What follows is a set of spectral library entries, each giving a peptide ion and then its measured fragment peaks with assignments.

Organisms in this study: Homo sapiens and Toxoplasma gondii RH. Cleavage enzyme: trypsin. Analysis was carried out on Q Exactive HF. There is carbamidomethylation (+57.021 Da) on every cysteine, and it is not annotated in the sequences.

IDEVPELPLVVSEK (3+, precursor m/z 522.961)
120.081 61
129.103 29 y1-18
175.119 40
183.150 126 int LP-28
187.145 153
199.109 33 int PE-28
201.124 45 a2
211.145 103 int LP
217.138 85
227.103 128 int PE
229.119 88 b2
245.078 33 int DE
245.133 88
258.146 28 y2-18
279.172 67
298.140 27
310.213 108 int PLV
340.187 126 int PEL
344.146 66 int DEV
358.162 309 b3
363.188 198 y3
382.209 38
385.662 40
386.234 132 y7^2+
424.177 41
425.661 89
429.235 95 a4
434.171 30
439.230 43
452.223 33
455.213 90 int EVPE
457.229 153 b4
462.257 226 y4
508.277 29
514.240 42
526.294 38
540.279 158
545.345 36
554.281 65 b5
561.326 500 y5
566.250 34
571.750 32
584.254 48
598.375 35
616.767 45
624.775 34
628.288 34
655.327 32 a6
674.409 422 y6
676.816 177
683.324 58 b6
691.301 47
710.294 106
746.367 35
753.455 41 y7-18
771.463 999 y7
790.275 76
796.397 38
838.371 77
884.542 75 y8
907.461 60
935.462 164
1110.643 100 y10
1161.529 140
How sure: very strong, 99%